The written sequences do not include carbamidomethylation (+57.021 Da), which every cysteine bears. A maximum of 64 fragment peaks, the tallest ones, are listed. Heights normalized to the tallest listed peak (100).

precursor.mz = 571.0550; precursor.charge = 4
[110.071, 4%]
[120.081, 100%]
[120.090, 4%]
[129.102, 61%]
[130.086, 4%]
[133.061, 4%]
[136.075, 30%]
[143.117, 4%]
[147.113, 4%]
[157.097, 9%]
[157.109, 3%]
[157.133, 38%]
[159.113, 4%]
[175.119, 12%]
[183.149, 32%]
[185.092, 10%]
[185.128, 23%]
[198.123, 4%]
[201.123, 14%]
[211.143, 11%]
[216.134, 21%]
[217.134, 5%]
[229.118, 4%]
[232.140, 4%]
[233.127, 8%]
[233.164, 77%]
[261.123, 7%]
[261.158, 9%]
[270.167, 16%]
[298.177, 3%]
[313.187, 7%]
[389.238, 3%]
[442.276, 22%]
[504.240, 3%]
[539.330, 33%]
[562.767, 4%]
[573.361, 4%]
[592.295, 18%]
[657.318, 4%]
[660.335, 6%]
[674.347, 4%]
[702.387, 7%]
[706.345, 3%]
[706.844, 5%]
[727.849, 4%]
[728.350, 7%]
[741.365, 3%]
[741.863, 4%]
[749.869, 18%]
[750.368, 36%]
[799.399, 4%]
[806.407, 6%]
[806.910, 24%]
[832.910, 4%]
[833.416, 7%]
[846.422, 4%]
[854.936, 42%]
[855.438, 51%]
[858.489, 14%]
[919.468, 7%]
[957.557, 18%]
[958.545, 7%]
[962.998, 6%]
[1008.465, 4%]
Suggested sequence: FIPSKPLSVEPFTNYPPLGR and a sodium ion in place of a proton (+21.982 Da), position not fixed by the fragments
Match confidence: 90%
Protein: Translation elongation factor 1-alpha (A9QGY8)
Residues: 303-322
Precursor neutral mass: 2280.191 Da
What each peak is: 175.119 [y1 +R], 232.140 [y2 +G], 442.276 [y4 +PL], 539.330 [y5 +P], 270.167 [y5²⁺], 702.387 [y6 +Y], 706.345 [y12²⁺], 749.869 [y13²⁺ +S], 806.407 [y14²⁺ +L], 854.936 [y15²⁺ +P], 674.347 [y18³⁺ +PSK], 261.158 [b2 +FI], 157.109 [y1-H2O], 799.399 [y7-NH3], 741.365 [y13-NH3²⁺], 846.422 [y15-NH3²⁺], 233.164 [a2], 157.097 [int(PS-CO)], 183.149 [int(IP-CO)], 185.092 [int(PS)], 198.123 [int(SK-H2O)], 201.123 [int(LS)], 211.143 [int(IP)], 216.134 [int(SK)], 233.127 [int(YP-CO)], 261.123 [int(YP)], 298.177 [int(IPS)], 313.187 [int(PSK)], 120.081 [F immonium], 136.075 [Y immonium], 706.844 [y12²⁺ M+1], 741.863 [y13-NH3²⁺ M+1], 855.438 [y15²⁺ M+1]

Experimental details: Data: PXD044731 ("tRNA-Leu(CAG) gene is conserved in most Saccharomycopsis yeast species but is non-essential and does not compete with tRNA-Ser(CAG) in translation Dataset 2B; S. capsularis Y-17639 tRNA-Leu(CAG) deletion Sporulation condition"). In terms of species, the sample is from Saccharomycopsis capsularis. Conditions of this sample: strain: NRRL Y-17639; genotype: tRNA-Leu(CAG) deletion; material: cells; treatment: sporulation condition; medium: YM agar; time: 24 days at 25 °C. The protease here was trypsin. The instrument in this experiment was Q Exactive; ions were fragmented by HCD.